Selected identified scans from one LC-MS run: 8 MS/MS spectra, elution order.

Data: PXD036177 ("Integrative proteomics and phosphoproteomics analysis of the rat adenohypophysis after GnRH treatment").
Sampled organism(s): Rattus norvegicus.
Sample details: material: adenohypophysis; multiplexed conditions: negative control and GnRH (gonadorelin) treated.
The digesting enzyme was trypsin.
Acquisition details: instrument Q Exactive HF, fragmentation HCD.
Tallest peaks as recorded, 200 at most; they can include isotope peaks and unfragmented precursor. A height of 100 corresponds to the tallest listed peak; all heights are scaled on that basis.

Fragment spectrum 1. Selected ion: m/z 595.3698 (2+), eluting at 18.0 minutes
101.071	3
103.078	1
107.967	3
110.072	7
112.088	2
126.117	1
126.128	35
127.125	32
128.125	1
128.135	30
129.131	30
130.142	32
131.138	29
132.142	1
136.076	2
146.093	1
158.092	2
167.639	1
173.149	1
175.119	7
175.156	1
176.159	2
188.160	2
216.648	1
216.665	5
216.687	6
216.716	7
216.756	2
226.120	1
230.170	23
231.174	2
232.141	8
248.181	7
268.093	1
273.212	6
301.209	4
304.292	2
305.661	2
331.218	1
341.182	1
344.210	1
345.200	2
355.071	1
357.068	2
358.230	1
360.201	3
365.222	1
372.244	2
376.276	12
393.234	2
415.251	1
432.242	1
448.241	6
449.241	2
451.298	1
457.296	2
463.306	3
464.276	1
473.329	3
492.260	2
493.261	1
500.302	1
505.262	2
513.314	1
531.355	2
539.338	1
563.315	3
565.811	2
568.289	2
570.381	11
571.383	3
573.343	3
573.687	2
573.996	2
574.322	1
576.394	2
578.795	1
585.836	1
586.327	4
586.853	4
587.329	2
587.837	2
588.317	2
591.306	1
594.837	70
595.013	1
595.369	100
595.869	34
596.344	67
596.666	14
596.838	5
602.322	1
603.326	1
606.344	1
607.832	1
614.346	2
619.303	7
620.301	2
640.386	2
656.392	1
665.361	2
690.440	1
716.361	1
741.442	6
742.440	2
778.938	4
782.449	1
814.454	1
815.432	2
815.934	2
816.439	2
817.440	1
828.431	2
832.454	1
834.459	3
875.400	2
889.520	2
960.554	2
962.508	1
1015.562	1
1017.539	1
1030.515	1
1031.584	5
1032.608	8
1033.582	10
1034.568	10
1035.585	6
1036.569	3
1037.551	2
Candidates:
1. (tmt)-AAQNISK(tmt)	90%
Ion assignments: 101.071 Imm-Q; 126.117 reporter; 126.128 reporter; 127.125 reporter; 128.125 reporter; 128.135 reporter; 129.131 reporter; 130.142 reporter; 131.138 reporter; 132.142 reporter isotope; 230.170 intact tag; 231.174 intact tag isotope; 273.212 a1+; 301.209 b1+; 372.244 b2+; 376.276 y1+; 463.306 y2+; 500.302 b3+; 576.394 y3+; 586.853 prec-NH3++; 595.369 prec++; 595.869 prec++ isotope; 614.346 b4+; 690.440 y4+; 814.454 b6+; 889.520 y6+

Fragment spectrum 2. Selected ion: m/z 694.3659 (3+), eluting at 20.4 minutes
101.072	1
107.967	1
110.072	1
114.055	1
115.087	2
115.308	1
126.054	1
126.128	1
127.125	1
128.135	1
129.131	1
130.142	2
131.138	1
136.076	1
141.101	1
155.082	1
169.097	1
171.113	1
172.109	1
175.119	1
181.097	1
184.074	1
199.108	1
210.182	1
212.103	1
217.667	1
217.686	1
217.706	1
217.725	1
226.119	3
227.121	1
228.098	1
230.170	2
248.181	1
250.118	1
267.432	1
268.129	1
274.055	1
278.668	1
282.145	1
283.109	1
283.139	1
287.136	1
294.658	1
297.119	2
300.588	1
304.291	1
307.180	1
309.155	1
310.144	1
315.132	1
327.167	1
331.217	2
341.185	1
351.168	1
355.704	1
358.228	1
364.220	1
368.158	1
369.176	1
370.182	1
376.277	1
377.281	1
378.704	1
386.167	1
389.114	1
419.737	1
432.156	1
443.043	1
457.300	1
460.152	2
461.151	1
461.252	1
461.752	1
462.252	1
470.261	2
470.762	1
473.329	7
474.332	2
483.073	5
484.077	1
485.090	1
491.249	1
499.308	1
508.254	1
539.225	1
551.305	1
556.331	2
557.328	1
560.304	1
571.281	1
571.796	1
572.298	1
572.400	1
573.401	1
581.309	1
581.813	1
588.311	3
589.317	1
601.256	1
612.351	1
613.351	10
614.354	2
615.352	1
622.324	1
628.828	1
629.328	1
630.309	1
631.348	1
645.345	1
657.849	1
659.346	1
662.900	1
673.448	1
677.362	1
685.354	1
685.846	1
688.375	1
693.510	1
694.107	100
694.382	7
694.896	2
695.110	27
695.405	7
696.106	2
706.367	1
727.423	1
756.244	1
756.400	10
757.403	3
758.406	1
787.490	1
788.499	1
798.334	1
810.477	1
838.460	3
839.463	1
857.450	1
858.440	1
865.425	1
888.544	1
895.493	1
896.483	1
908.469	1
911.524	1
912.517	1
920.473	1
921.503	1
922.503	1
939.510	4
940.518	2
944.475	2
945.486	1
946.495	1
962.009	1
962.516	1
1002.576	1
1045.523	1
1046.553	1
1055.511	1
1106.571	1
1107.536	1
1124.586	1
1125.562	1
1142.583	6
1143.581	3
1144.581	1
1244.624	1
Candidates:
1. (tmt)-TPAGGPQTPTSTPAPGSATR	99%
Ion assignments: 101.072 Imm-Q; 126.128 reporter; 127.125 reporter; 128.135 reporter; 129.131 reporter; 130.142 reporter; 131.138 reporter; 141.101 internal PA-CO; 155.082 internal GP; 169.097 internal PA; 171.113 internal TP-CO; 175.119 y1+; 181.097 internal TP-H2O; 199.108 internal TP; 212.103 internal GGP; 226.119 internal PQ; 227.121 internal PQ isotope; 230.170 intact tag; 283.139 internal GPQ; 294.658 y6++; 309.155 internal PQT-H2O; 327.167 internal PQT; 331.217 b1+; 378.704 y8++; 499.308 b3+; 508.254 internal PAGGPQ; 556.331 b4+; 571.281 y6-NH3+; 571.796 y12++; 572.298 y12++ isotope; 588.311 y6+; 589.317 y6+ isotope; 613.351 b5+; 614.354 b5+ isotope; 622.324 y13++; 659.346 y7+; 756.400 y8+; 757.403 y8+ isotope; 758.406 y8+ 2nd isotope; 838.460 b7+; 839.463 b7+ isotope; 857.450 y9+; 921.503 b8-H2O+; 922.503 b8-H2O+ isotope; 939.510 b8+; 940.518 b8+ isotope; 944.475 y10+; 945.486 y10+ isotope; 946.495 y10+ 2nd isotope; 1045.523 y11+; 1125.562 y12-NH3+; 1142.583 y12+; 1143.581 y12+ isotope; 1144.581 y12+ 2nd isotope

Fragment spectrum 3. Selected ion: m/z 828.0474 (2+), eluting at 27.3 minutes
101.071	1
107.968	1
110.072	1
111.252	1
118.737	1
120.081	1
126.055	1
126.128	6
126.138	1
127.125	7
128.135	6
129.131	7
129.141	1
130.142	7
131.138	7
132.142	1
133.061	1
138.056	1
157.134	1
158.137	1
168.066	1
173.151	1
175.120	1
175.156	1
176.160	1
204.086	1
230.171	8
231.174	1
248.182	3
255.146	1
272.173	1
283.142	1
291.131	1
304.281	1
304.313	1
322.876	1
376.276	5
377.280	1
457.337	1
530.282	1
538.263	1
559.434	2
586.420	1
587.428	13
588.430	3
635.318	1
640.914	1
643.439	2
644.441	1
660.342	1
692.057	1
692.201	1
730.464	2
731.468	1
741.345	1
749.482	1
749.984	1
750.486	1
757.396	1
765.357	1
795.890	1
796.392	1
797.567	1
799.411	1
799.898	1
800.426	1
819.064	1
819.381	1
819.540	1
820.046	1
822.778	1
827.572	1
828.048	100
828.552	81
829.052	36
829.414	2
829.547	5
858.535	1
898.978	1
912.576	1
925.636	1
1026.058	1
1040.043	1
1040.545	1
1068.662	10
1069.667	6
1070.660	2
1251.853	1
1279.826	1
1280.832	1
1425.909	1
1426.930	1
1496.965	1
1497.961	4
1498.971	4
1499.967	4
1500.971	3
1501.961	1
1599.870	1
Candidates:
1. (tmt)-K(tmt)PIQSGPLK(tmt)	98%
Ion assignments: 101.071 Imm-Q; 126.128 reporter; 127.125 reporter; 128.135 reporter; 129.131 reporter; 129.141 reporter; 130.142 reporter; 131.138 reporter; 132.142 reporter isotope; 230.171 intact tag; 231.174 intact tag isotope; 376.276 y1+; 377.280 y1+ isotope; 559.434 a1+; 586.420 y3+; 587.428 b1+; 588.430 b1+ isotope; 643.439 y4+; 644.441 y4+ isotope; 730.464 y5+; 731.468 y5+ isotope; 797.567 b3+; 819.540 prec-NH3++; 820.046 prec-NH3++ isotope; 828.048 prec++; 828.552 prec++ isotope; 829.052 prec++ 2nd isotope; 829.547 prec++ 3rd isotope; 858.535 y6+; 925.636 b4+; 1068.662 y8+; 1069.667 y8+ isotope; 1279.826 b8+; 1280.832 b8+ isotope

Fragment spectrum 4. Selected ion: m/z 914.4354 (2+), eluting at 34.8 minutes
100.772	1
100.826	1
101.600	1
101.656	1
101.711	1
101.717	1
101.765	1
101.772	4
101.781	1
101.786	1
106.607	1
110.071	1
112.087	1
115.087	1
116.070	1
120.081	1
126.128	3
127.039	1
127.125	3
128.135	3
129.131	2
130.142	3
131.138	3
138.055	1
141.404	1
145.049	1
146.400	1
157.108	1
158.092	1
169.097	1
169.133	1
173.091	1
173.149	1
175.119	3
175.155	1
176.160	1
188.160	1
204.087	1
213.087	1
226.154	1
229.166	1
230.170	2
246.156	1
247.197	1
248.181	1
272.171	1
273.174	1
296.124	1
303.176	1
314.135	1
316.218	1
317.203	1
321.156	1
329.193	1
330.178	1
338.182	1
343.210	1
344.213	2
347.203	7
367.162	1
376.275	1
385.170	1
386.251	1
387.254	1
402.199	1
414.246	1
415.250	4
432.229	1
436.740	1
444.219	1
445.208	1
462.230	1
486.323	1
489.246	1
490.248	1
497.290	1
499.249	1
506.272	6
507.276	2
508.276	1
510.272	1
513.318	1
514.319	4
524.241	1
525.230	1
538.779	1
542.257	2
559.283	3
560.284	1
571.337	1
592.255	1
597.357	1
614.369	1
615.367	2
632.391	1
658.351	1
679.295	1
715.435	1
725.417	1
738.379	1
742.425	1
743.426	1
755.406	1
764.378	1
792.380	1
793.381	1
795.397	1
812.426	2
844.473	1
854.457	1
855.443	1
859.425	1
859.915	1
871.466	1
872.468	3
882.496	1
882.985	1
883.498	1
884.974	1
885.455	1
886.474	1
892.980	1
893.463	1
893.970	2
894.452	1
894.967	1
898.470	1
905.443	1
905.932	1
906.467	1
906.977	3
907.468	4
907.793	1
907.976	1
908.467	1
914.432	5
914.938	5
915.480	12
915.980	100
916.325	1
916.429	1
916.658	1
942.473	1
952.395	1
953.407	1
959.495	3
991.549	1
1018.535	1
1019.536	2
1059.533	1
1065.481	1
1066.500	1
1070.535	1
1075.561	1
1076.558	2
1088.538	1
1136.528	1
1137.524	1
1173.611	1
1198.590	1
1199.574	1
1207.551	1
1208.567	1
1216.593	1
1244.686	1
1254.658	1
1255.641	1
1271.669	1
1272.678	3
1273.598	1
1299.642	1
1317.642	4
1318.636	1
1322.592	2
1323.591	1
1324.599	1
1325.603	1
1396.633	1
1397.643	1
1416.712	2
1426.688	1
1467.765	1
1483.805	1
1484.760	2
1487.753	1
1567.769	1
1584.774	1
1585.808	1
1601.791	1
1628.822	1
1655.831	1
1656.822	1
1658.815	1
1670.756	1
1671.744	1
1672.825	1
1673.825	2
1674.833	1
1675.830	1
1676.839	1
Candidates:
1. (tmt)-SDC(cam)SLC(cam)LAADPAYR	90%
Ion assignments: 112.087 Imm-R-NH3; 126.128 reporter; 127.125 reporter; 128.135 reporter; 129.131 reporter; 130.142 reporter; 131.138 reporter; 157.108 y1-H2O+; 158.092 y1-NH3+; 175.119 y1+; 230.170 intact tag; 317.203 b1+; 321.156 y2-NH3+; 338.182 y2+; 432.229 b2+; 489.246 y4-NH3+; 490.248 y4-NH3+ isotope; 506.272 y4+; 507.276 y4+ isotope; 508.276 y4+ 2nd isotope; 592.255 b3+; 679.295 b4+; 764.378 a5+; 792.380 b5+; 793.381 b5+ isotope; 859.425 y8-NH3+; 914.432 prec++; 914.938 prec++ isotope; 1065.481 b7+; 1136.528 b8+; 1137.524 b8+ isotope; 1322.592 b10+; 1323.591 b10+ isotope; 1324.599 b10+ 2nd isotope; 1325.603 b10+ 3rd isotope; 1396.633 y12+; 1397.643 y12+ isotope

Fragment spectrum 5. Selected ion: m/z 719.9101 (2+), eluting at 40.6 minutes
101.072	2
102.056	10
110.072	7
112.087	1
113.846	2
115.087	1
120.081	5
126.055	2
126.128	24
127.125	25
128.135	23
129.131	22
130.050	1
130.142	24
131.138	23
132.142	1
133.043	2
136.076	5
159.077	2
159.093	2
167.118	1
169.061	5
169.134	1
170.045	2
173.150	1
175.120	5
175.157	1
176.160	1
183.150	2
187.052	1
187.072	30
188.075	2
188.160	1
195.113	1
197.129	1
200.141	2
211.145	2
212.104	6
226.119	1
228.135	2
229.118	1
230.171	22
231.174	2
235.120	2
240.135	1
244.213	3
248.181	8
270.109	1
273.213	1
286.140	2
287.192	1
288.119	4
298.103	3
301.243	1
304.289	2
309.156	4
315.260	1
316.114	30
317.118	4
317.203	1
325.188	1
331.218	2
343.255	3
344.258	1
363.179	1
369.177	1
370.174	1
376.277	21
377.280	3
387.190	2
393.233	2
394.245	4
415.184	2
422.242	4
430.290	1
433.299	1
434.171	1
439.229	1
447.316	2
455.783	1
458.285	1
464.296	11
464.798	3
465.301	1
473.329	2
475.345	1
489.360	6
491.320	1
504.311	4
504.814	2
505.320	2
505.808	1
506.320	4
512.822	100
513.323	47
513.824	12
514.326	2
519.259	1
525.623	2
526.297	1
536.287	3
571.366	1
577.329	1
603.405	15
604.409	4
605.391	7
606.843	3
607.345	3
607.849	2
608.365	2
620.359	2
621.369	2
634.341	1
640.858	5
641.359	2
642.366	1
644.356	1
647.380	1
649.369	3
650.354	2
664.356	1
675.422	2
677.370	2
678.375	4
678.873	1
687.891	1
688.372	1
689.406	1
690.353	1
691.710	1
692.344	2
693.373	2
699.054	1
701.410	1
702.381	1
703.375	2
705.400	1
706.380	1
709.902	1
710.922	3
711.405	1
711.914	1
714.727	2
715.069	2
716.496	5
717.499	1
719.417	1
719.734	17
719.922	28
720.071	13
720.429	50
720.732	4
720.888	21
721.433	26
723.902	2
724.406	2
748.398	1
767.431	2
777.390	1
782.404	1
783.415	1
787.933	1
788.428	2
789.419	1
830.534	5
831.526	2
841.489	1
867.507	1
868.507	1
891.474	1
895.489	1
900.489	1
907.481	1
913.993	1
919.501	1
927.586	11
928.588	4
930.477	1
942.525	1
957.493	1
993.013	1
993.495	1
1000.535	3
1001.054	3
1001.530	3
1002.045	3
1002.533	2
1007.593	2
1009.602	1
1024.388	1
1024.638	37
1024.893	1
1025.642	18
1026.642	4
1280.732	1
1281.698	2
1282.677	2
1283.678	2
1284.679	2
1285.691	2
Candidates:
1. (ac)-SGEVPPNINIK(tmt)	99%
Ion assignments: 102.056 a1+; 126.128 reporter; 127.125 reporter; 128.135 reporter; 129.131 reporter; 130.142 reporter; 131.138 reporter; 132.142 reporter isotope; 159.077 a2+; 167.118 internal PP-CO; 169.061 b2-H2O+; 169.134 internal VP-CO; 187.072 b2+; 188.075 b2+ isotope; 195.113 internal PP; 197.129 internal VP; 200.141 internal NI-CO; 212.104 internal PN; 228.135 internal NI; 229.118 internal EV; 230.171 intact tag; 231.174 intact tag isotope; 286.140 internal GEV; 288.119 a3+; 298.103 b3-H2O+; 309.156 internal PPN; 316.114 b3+; 317.118 b3+ isotope; 325.188 internal PNI; 376.277 y1+; 377.280 y1+ isotope; 387.190 a4+; 415.184 b4+; 422.242 internal PPNI; 439.229 internal PNIN; 455.783 y6-NH3++; 464.296 y6++; 464.798 y6++ isotope; 465.301 y6++ 2nd isotope; 489.360 y2+; 504.311 y7-NH3++; 504.814 y7-NH3++ isotope; 505.320 y7-NH3++ 2nd isotope; 512.822 y7++; 513.323 y7++ isotope; 513.824 y7++ 2nd isotope; 514.326 y7++ 3rd isotope; 536.287 internal PPNIN; 603.405 y3+; 604.409 y3+ isotope; 649.369 internal PPNINI; 830.534 y5+; 927.586 y6+; 928.588 y6+ isotope; 1024.638 y7+; 1025.642 y7+ isotope; 1026.642 y7+ 2nd isotope

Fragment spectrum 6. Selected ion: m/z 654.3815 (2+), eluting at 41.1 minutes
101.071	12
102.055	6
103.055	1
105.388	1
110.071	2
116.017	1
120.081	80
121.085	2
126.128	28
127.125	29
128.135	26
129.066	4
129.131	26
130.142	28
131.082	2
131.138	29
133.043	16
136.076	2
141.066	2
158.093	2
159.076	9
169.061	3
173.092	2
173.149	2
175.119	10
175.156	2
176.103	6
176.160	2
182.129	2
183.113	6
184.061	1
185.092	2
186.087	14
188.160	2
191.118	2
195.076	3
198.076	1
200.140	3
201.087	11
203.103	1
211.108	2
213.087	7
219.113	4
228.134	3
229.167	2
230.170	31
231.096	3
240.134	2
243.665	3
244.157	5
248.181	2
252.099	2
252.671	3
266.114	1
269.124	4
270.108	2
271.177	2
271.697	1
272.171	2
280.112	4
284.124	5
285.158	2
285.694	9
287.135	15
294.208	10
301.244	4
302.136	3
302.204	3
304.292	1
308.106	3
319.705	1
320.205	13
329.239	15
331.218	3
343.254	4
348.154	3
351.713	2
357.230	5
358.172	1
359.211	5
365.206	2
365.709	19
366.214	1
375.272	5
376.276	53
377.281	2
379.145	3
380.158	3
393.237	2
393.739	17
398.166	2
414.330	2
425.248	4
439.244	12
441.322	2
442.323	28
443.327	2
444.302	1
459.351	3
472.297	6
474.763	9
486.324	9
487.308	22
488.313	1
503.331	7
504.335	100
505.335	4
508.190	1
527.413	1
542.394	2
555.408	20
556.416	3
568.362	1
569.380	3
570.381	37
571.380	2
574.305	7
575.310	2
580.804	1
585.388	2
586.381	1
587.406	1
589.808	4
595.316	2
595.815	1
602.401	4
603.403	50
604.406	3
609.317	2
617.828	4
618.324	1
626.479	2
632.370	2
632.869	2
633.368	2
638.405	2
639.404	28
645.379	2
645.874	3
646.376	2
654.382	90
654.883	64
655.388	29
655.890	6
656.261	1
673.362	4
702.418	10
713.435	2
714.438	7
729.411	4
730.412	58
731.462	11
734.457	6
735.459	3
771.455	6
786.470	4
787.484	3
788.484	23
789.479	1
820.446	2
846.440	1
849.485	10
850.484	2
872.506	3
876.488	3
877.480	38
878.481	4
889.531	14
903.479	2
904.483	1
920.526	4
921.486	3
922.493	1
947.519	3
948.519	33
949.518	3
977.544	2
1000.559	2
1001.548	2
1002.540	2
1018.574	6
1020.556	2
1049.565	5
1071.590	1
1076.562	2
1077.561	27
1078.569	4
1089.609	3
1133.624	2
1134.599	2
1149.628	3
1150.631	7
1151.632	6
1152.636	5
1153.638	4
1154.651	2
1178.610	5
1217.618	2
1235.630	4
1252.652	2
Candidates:
1. (tmt)-TQDVFTVIR	90%
Ion assignments: 101.071 Imm-Q; 120.081 Imm-F; 121.085 Imm-F isotope; 126.128 reporter; 127.125 reporter; 128.135 reporter; 129.131 reporter; 130.142 reporter; 131.138 reporter; 158.093 y1-NH3+; 175.119 y1+; 230.170 intact tag; 271.177 y2-NH3+; 331.218 b1+; 425.248 y7++; 574.305 b3+; 575.310 b3+ isotope; 645.379 prec-H2O++; 645.874 prec-H2O++ isotope; 646.376 prec-H2O++ 2nd isotope; 654.382 prec++; 654.883 prec++ isotope; 655.388 prec++ 2nd isotope; 655.890 prec++ 3rd isotope; 734.457 y6+; 735.459 y6+ isotope; 820.446 b5+; 849.485 y7+; 850.484 y7+ isotope; 903.479 b6-H2O+; 904.483 b6-H2O+ isotope; 921.486 b6+; 922.493 b6+ isotope; 977.544 y8+; 1020.556 b7+

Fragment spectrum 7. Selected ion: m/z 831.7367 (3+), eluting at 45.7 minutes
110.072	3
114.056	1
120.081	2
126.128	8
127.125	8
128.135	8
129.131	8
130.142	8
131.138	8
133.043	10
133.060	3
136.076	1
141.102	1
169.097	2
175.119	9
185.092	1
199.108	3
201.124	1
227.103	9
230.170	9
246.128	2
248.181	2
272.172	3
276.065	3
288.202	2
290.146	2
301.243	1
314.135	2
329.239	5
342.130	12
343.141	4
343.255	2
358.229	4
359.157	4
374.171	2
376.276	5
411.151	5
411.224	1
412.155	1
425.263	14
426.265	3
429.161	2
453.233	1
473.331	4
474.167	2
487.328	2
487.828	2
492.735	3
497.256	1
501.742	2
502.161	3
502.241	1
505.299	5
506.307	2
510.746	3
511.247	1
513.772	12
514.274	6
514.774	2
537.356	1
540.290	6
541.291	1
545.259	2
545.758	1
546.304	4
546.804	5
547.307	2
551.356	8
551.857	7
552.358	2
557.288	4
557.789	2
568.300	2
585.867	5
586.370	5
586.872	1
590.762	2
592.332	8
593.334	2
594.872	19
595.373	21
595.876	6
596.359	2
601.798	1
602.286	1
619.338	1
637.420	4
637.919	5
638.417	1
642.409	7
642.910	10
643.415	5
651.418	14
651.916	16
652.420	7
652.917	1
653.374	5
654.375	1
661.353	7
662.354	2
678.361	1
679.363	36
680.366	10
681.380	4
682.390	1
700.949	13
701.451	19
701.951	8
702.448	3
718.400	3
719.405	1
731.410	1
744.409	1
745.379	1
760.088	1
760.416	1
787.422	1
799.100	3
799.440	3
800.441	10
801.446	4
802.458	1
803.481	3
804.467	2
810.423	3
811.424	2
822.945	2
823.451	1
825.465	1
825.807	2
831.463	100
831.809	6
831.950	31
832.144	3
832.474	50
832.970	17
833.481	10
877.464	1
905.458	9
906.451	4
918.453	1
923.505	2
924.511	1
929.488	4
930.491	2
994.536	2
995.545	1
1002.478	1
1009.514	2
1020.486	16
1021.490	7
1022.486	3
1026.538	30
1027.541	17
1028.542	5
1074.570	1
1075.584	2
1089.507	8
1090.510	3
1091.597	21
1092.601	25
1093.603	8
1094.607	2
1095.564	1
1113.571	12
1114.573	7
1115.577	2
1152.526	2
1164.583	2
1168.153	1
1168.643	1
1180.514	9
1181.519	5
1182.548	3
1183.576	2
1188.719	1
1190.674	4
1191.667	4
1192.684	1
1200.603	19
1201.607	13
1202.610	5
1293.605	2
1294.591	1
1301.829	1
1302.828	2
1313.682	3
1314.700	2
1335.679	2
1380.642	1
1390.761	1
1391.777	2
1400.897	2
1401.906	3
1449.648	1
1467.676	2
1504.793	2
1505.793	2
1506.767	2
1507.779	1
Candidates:
1. (tmt)-QFSSPEDC(cam)LSSPEFLDHIR	99%
Ion assignments: 110.072 Imm-H; 120.081 Imm-F; 126.128 reporter; 127.125 reporter; 128.135 reporter; 129.131 reporter; 130.142 reporter; 131.138 reporter; 133.043 Imm-C(cam); 175.119 y1+; 230.170 intact tag; 288.202 y2+; 314.135 internal SPE; 342.130 internal PED; 358.229 b1+; 374.171 internal PEF; 425.263 y3+; 426.265 y3+ isotope; 429.161 internal SPED; 502.161 internal PEDC(cam); 505.299 b2+; 506.307 b2+ isotope; 513.772 y8++; 514.274 y8++ isotope; 514.774 y8++ 2nd isotope; 540.290 y4+; 541.291 y4+ isotope; 557.288 y9++; 557.789 y9++ isotope; 592.332 b3+; 593.334 b3+ isotope; 602.286 internal PEFLD; 653.374 y5+; 654.375 y5+ isotope; 661.353 b4-H2O+; 662.354 b4-H2O+ isotope; 679.363 b4+; 680.366 b4+ isotope; 800.441 y6+; 801.446 y6+ isotope; 877.464 a6+; 905.458 b6+; 929.488 y7+; 930.491 y7+ isotope; 1002.478 b7-H2O+; 1009.514 y8-NH3+; 1020.486 b7+; 1021.490 b7+ isotope; 1022.486 b7+ 2nd isotope; 1026.538 y8+; 1027.541 y8+ isotope; 1028.542 y8+ 2nd isotope; 1095.564 y9-H2O+; 1113.571 y9+; 1114.573 y9+ isotope; 1115.577 y9+ 2nd isotope; 1152.526 a8+; 1180.514 b8+; 1181.519 b8+ isotope; 1183.576 y10-NH3+; 1200.603 y10+; 1201.607 y10+ isotope; 1202.610 y10+ 2nd isotope; 1293.605 b9+; 1313.682 y11+; 1380.642 b10+; 1449.648 b11-H2O+; 1467.676 b11+
Likely also present: (tmt)-K(tmt)ISSVQSIVPALEIANAHR, charge 3, m/z 831.17; its peaks: 497.256 y4+; 568.300 y5+; 681.380 y6+; 810.423 y7+; 923.505 y8+; 1091.597 y10+; 1190.674 y11+; 1301.829 b8+; 1400.897 b9+

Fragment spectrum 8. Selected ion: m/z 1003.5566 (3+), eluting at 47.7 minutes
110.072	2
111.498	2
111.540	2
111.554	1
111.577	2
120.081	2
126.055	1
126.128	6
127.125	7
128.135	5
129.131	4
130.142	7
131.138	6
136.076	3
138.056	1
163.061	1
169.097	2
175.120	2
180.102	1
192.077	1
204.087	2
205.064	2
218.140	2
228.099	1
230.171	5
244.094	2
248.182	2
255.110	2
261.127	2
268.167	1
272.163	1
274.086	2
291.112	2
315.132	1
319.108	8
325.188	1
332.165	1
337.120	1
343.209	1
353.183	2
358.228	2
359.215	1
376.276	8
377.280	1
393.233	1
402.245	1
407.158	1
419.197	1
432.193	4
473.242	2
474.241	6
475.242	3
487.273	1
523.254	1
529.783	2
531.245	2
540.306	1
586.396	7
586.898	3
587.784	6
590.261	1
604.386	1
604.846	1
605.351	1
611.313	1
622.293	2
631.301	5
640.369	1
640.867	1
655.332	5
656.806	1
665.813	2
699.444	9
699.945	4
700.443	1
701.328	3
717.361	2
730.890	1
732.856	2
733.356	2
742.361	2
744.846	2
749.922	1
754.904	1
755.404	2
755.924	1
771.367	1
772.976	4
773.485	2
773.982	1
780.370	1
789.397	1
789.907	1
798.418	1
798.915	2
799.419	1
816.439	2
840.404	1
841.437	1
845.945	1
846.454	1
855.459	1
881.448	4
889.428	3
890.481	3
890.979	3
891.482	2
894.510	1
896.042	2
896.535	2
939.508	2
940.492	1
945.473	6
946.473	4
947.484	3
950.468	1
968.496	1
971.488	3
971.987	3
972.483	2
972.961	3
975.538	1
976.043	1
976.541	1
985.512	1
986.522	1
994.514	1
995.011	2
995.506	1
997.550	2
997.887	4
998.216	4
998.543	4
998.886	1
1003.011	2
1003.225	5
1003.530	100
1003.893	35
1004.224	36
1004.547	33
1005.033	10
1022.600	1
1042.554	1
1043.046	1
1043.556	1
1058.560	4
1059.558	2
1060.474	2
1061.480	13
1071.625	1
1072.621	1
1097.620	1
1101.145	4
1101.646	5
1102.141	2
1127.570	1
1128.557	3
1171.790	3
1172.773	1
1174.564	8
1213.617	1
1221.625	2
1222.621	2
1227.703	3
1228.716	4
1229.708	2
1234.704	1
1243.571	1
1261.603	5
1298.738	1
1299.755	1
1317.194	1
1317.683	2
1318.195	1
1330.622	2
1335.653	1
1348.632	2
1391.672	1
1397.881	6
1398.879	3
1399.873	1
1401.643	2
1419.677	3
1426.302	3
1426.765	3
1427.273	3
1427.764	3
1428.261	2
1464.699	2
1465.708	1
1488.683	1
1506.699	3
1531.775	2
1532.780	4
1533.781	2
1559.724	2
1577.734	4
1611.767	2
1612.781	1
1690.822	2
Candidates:
1. (tmt)-QETEVELYNEFPEPIK(tmt)LDK(tmt)	99%
Ion assignments: 120.081 Imm-F; 126.128 reporter; 127.125 reporter; 128.135 reporter; 129.131 reporter; 130.142 reporter; 131.138 reporter; 136.076 Imm-Y; 230.171 intact tag; 358.228 b1+; 376.276 y1+; 377.280 y1+ isotope; 407.158 internal YNE; 487.273 b2+; 586.396 y6++; 586.898 y6++ isotope; 604.386 y3+; 699.444 y8++; 699.945 y8++ isotope; 700.443 y8++ 2nd isotope; 717.361 b4+; 772.976 y9++; 773.485 y9++ isotope; 773.982 y9++ 2nd isotope; 798.418 b5-H2O+; 799.419 b5-H2O+ isotope; 816.439 b5+; 894.510 y11++; 945.473 b6+; 946.473 b6+ isotope; 947.484 b6+ 2nd isotope; 997.550 prec-H2O+++; 997.887 prec-H2O+++ isotope; 998.216 prec-H2O+++ 2nd isotope; 998.543 prec-H2O+++ 3rd isotope; 1058.560 b7+; 1059.558 b7+ isotope; 1171.790 y6+; 1221.625 b8+; 1222.621 b8+ isotope; 1317.194 b18++; 1335.653 b9+; 1397.881 y8+; 1398.879 y8+ isotope; 1399.873 y8+ 2nd isotope; 1464.699 b10+; 1465.708 b10+ isotope; 1611.767 b11+; 1612.781 b11+ isotope; 1690.822 b12-H2O+